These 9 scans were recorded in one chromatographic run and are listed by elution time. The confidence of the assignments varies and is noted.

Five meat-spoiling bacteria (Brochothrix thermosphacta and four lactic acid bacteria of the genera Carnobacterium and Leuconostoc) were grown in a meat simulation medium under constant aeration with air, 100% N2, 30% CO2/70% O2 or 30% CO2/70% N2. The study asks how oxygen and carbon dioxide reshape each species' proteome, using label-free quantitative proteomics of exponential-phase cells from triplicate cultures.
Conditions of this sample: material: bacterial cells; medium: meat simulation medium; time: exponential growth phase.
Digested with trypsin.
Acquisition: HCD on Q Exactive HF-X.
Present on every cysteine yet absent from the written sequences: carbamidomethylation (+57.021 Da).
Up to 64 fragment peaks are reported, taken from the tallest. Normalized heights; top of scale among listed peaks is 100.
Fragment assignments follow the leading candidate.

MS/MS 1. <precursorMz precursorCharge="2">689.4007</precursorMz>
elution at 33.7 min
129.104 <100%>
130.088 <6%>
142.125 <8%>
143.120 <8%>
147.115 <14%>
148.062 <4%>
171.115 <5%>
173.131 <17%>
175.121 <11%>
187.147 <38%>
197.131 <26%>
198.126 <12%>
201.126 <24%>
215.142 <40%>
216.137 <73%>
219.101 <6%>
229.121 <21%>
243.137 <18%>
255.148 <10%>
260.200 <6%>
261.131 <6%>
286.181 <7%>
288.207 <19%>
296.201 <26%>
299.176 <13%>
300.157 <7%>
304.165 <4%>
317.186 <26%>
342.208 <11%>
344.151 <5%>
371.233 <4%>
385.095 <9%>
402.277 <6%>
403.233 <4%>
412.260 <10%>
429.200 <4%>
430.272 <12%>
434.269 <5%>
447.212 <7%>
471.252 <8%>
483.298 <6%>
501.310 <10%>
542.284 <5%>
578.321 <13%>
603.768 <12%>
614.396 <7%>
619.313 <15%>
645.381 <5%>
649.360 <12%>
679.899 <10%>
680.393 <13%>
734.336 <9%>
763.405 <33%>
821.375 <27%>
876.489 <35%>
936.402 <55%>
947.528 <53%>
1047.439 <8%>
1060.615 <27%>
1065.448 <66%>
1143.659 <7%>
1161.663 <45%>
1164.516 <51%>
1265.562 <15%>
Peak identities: 147.115 (y1 +K), 260.200 (y2 +L), 434.269 (y4 +SS), 578.321 (y6 +GS), 649.360 (y7 +A), 763.405 (y8 +N), 876.489 (y9 +I), 947.528 (y10 +A), 1060.615 (y11 +I), 1161.663 (y12 +T), 645.381 (y13++ +K), 216.137 (b2 +SK), 317.186 (b3 +T), 430.272 (b4 +I), 501.310 (b5 +A), 614.396 (b6 +I), 129.104 (y1-H2O), 130.088 (y1-NH3), 1143.659 (y12-H2O), 198.126 (b2-H2O), 299.176 (b3-H2O), 300.157 (b3-NH3), 412.260 (b4-H2O), 483.298 (b5-H2O), 402.277 (a4), 679.899 (p-H2O++), 680.393 (p-NH3++), 286.181 (internal TIA)
Candidates, best first:
1) SKTIAINAGSSSLK isolated at M+1 | near certain
Modified residues: none; Chemical formula: C58H105N17O21; Intensity explained: 49%

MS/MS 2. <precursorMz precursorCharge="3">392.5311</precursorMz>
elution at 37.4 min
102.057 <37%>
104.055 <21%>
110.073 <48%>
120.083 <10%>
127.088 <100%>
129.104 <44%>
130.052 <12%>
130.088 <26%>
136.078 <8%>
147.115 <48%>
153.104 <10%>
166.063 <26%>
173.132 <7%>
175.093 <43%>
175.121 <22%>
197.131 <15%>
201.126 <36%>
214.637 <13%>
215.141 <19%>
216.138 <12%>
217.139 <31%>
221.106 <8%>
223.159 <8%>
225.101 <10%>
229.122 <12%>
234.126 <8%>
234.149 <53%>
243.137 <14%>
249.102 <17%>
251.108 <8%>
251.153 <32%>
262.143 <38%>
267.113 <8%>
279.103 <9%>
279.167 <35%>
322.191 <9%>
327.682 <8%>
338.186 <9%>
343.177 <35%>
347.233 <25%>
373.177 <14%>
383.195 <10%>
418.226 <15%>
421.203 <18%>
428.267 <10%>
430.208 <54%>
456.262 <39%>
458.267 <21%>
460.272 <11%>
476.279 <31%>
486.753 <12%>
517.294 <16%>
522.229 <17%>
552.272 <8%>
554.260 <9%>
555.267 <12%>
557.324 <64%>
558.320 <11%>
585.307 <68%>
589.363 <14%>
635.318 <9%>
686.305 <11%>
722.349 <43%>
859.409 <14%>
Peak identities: 147.115 (y1 +K), 262.143 (y2 +D), 522.229 (y4 +ME), 635.318 (y5 +L), 722.349 (y6 +S), 859.409 (y7 +H), 430.208 (y7++), 486.753 (y8++ +I), 552.272 (y9++ +M), 129.104 (y1-H2O), 130.088 (y1-NH3), 373.177 (y3-H2O), 421.203 (y7-H2O++), 175.093 (a2), 338.186 (internal IHS), 102.057 (imm. E), 104.055 (imm. M), 110.073 (imm. H)
Candidates, best first:
1) AMIHSLMEDK isolated at M+1 | near certain
Modified residues: none; Chemical formula: C49H83N13O16S2; Intensity explained: 34%

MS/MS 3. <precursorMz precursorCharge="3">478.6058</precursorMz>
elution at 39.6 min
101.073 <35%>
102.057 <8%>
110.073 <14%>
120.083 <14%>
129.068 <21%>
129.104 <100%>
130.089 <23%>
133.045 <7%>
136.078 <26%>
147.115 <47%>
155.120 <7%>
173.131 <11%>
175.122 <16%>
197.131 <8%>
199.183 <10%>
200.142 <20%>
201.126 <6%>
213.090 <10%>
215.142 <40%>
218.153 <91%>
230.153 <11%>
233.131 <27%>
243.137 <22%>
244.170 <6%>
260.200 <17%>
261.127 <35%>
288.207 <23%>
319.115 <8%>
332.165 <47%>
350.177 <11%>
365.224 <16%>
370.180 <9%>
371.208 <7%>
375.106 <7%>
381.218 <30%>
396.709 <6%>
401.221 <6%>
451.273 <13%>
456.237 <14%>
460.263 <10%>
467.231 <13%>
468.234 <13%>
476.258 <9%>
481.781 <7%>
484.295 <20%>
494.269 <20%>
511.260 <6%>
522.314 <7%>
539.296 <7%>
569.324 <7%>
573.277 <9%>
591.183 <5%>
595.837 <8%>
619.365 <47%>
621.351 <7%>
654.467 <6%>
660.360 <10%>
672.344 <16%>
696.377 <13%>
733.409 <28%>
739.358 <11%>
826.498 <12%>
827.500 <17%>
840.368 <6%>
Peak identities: 175.122 (y1 +R), 288.207 (y2 +I), 451.273 (y3 +Y), 522.314 (y4 +A), 619.365 (y5 +P), 733.409 (y6 +N), 481.781 (y8++ +TK), 539.296 (y9++ +D), 595.837 (y10++ +L), 660.360 (y11++ +E), 243.137 (b2 +IE), 215.142 (a2), 332.165 (internal PAY), 102.057 (imm. E), 136.078 (imm. Y)
Candidates, best first:
1) IELDTKNPAYIR isolated at M+1 | near certain
Modified residues: none; Chemical formula: C64H105N17O20; Intensity explained: 27%

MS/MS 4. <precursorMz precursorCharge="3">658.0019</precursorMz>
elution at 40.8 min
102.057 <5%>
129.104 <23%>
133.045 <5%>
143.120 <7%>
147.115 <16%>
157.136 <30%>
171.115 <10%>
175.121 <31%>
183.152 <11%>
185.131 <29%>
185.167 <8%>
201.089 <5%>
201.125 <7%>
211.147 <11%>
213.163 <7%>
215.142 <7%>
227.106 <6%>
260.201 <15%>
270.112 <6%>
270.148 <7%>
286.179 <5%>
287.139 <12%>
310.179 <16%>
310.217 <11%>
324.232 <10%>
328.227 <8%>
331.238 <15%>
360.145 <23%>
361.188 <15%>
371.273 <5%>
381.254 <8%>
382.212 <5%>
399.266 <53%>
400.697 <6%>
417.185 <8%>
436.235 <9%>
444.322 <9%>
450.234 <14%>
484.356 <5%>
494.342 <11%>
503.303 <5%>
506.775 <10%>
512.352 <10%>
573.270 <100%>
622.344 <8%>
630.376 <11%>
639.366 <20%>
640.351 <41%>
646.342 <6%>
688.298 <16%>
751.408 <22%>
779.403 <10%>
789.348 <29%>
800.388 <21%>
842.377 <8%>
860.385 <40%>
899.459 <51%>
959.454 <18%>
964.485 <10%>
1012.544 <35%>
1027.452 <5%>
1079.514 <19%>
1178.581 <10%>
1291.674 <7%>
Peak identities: 175.121 (y1 +R), 361.188 (y3 +AD), 573.270 (y5 +PD), 287.139 (y5++), 688.298 (y6 +D), 789.348 (y7 +T), 860.385 (y8 +A), 959.454 (y9 +V), 171.115 (b2 +LG), 800.388 (b8), 400.697 (b8++), 899.459 (b9 +V), 450.234 (b9++), 1012.544 (b10 +L), 506.775 (b10++), 842.377 (y8-H2O), 270.148 (b5-H2O++), 143.120 (a2), 185.167 (internal VL-CO), 213.163 (internal VL), 102.057 (imm. E)
Candidates, best first:
1) LGEKEGADVLVATDPDADR isolated at M+1 | near certain
Modified residues: none; Chemical formula: C82H135N23O33; Intensity explained: 45%

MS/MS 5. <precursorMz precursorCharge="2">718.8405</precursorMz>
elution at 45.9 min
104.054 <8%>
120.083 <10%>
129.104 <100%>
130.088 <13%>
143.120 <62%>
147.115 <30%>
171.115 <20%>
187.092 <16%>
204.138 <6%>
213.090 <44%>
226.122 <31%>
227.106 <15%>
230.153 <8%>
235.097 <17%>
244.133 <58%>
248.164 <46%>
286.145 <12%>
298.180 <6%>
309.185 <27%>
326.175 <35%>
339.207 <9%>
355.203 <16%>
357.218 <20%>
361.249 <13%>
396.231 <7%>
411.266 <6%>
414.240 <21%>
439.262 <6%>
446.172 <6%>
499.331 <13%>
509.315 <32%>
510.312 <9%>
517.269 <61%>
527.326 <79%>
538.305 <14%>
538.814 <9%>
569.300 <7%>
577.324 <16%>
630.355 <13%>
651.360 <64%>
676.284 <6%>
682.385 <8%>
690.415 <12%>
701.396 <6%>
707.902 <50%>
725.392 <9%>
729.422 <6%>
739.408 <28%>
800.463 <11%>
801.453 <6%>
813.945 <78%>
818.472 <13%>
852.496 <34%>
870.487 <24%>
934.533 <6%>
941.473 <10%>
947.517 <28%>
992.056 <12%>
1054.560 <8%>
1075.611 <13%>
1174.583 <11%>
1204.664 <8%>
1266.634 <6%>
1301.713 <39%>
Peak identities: 147.115 (y1 +K), 204.138 (y2 +G), 517.269 (y5 +PTD), 630.355 (y6 +I), 729.422 (y7 +V), 800.463 (y8 +A), 1174.583 (y12), 129.104 (y1-H2O), 130.088 (y1-NH3), 235.097 (a2), 104.054 (imm. M)
Candidates, best first:
1) MMGD[-18.0106]GYAVIPTDGK | long shot

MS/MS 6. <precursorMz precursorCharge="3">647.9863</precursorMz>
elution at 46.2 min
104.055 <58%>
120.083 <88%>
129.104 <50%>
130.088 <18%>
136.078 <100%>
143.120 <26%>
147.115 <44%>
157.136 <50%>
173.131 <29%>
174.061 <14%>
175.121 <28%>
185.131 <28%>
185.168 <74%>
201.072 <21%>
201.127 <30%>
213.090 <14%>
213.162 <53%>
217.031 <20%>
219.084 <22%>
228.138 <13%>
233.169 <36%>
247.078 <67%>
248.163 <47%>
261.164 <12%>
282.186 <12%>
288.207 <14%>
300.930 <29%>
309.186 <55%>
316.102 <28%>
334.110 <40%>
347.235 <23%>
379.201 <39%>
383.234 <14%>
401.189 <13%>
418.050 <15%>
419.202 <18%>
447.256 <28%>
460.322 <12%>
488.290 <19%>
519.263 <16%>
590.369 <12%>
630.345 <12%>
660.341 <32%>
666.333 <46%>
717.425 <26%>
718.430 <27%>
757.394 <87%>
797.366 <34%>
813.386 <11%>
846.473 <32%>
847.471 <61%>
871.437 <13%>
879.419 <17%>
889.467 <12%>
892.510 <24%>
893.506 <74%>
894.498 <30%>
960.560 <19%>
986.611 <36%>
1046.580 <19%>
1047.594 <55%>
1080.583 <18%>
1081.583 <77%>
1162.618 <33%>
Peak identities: 175.121 (y1 +R), 288.207 (y2 +L), 488.290 (y4 +AE), 660.341 (y6 +GD), 757.394 (y7 +P), 379.201 (y7++), 871.437 (y8 +N), 104.055 (imm. M), 120.083 (imm. F), 136.078 (imm. Y)
Candidates, best first:
1) EKMIAGEFYNPGDAELR isolated at M+2 | likely
2) EKMIAGEFYN[+0.9840]PGDAELR isolated at M+1 | long shot
A deamidated peptide is hard to tell from a heavier isotope of the unmodified one.

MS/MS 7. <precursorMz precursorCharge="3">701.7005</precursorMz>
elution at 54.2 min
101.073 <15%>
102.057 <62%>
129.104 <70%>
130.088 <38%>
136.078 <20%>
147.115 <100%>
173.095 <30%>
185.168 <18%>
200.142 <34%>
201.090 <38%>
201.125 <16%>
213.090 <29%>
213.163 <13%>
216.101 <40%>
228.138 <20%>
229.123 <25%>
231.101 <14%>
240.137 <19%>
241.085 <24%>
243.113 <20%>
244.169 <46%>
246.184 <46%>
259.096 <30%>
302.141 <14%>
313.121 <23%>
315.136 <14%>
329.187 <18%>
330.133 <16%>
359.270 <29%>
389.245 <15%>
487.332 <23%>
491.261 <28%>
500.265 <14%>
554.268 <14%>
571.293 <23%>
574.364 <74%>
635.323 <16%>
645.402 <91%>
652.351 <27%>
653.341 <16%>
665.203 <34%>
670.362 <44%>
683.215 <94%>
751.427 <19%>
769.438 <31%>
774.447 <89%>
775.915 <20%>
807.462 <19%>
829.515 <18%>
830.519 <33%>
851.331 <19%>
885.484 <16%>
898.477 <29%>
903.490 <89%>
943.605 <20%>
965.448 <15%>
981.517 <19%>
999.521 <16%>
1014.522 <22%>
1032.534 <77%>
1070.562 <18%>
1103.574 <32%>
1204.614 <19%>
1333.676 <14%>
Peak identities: 147.115 (y1 +K), 246.184 (y2 +V), 359.270 (y3 +I), 487.332 (y4 +Q), 244.169 (y4++), 574.364 (y5 +S), 645.402 (y6 +A), 774.447 (y7 +E), 903.490 (y8 +E), 1032.534 (y9 +E), 1103.574 (y10 +A), 1204.614 (y11 +T), 1333.676 (y12 +E), 329.187 (b3 +EKA), 571.293 (b5 +NQ), 670.362 (b6 +V), 769.438 (b7 +V), 898.477 (b8 +E), 999.521 (b9 +T), 500.265 (b9++), 1070.562 (b10 +A), 129.104 (y1-H2O), 130.088 (y1-NH3), 885.484 (y8-H2O), 1014.522 (y9-H2O), 240.137 (b2-H2O), 554.268 (b5-NH3), 652.351 (b6-H2O), 653.341 (b6-NH3), 751.427 (b7-H2O), 981.517 (b9-H2O), 491.261 (b9-H2O++), 102.057 (a1), 173.095 (internal TA), 185.168 (internal IV-CO), 200.142 (internal KA), 201.090 (internal AE), 201.125 (internal VE-CO), 213.090 (internal ET-H2O), 213.163 (internal IV), 216.101 (internal SQ), 228.138 (internal QV), 229.123 (internal VE), 231.101 (internal ET), 241.085 (internal EE-H2O), 243.113 (internal NQ), 259.096 (internal EE), 302.141 (internal ETA), 330.133 (internal AEE), 101.073 (imm. Q)
Candidates, best first:
1) EKANQVVETAEEEASQIVK isolated at M+1 | near certain
Modified residues: none; Chemical formula: C88H148N24O35; Intensity explained: 82%

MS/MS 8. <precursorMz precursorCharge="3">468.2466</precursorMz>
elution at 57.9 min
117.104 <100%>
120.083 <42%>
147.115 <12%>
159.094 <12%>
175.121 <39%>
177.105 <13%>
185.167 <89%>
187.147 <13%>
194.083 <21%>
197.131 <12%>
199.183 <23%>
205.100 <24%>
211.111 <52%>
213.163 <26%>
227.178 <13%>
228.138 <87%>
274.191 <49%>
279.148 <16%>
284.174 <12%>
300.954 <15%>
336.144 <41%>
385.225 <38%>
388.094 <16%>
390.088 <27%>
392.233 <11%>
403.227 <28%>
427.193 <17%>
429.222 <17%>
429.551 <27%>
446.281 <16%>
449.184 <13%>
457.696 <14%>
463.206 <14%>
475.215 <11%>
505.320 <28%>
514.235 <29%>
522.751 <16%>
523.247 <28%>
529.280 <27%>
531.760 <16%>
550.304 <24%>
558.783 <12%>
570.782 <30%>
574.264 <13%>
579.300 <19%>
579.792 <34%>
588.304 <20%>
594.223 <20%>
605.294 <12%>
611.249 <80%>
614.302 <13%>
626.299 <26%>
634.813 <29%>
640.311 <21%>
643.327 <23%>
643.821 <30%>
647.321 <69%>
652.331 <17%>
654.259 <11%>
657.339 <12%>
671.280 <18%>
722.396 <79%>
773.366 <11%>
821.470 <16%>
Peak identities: 175.121 (y1 +R), 274.191 (y2 +V), 427.193 (y3 +E[+23.9581]), 574.264 (y4 +F), 475.215 (y8++), 531.760 (y9++ +I), 588.304 (y10++ +L), 652.331 (y11++ +Q), 228.138 (b2 +VQ), 671.280 (y5-NH3), 336.144 (y5-NH3++), 522.751 (y9-H2O++), 523.247 (y9-NH3++), 579.300 (y10-H2O++), 579.792 (y10-NH3++), 643.327 (y11-H2O++), 643.821 (y11-NH3++), 211.111 (b2-NH3), 120.083 (imm. F)
Candidates, best first:
1) VQLIGFGNFEVR with an aluminium ion in place of three protons (+23.958 Da); the site is not settled | very likely

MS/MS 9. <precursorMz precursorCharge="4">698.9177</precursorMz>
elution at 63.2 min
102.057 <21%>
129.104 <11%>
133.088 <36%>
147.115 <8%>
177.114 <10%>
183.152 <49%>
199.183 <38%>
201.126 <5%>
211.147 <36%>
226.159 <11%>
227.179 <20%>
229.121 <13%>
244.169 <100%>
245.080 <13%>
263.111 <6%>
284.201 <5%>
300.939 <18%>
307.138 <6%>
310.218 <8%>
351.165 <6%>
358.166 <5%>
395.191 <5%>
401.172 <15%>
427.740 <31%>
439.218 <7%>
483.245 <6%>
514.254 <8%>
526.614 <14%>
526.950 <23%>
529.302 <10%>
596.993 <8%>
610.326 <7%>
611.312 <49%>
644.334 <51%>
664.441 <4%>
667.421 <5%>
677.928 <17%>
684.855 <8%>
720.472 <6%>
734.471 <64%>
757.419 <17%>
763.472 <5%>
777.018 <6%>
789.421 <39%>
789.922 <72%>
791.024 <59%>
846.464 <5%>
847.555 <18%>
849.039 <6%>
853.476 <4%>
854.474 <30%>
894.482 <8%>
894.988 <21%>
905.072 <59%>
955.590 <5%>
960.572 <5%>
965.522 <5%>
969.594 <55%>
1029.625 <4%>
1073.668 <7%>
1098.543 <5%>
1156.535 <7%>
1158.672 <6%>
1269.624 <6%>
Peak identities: 147.115 (y1 +K), 244.169 (y2 +P), 529.302 (y5 +GLD), 644.334 (y6 +N[+0.9840]), 757.419 (y7 +L), 854.474 (y8 +P), 427.740 (y8++), 1098.543 (y10 +DE), 284.201 (b3 +LGI), 667.421 (b7), 1073.668 (b10 +LHR), 677.928 (b13++ +PAL), 734.471 (b14++ +L), 847.555 (b16++ +IL), 905.072 (b17++ +D), 969.594 (b18++ +E), 129.104 (y1-H2O), 226.159 (y2-H2O), 183.152 (internal PL-CO), 199.183 (internal LL-CO), 201.126 (internal LD-CO), 211.147 (internal PL), 227.179 (internal LL), 229.121 (internal LD), 245.080 (internal DE), 358.166 (internal LDE), 401.172 (internal N[+0.9840]GLD), 611.312 (internal PLN[+0.9840]GLD), 102.057 (imm. E)
Candidates, best first:
1) LGIAQALLHRPALLILDEPLN[+0.9840]GLDPK isolated at M+1 | very likely
Modified residues: deamidation on N21; Chemical formula: C128H215N33O36; Intensity explained: 63%